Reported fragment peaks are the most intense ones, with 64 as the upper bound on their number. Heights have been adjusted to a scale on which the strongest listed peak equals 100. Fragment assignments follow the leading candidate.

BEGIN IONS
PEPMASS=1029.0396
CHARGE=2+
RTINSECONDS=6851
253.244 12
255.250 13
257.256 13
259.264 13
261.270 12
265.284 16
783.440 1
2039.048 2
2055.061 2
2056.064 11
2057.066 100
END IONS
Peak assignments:
  783.440 b4
  2057.066 p
Leading candidate: (tmtpro)-FTVMYNEQMASK(tmtpro) (prob. 60%)
Precursor neutral mass: 2056.065 Da

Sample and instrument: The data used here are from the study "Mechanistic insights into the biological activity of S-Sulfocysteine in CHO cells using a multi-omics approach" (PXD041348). The sample under study is from Cricetulus griseus. Conditions of this sample: run type: fraction series; strain: CHO-K1 GS; material: cells; extract: tryptic peptides, high pH reversed-phase fraction; fraction: fraction 4. Digestion protease: trypsin. Tandem mass spectra were obtained on timsTOF Pro.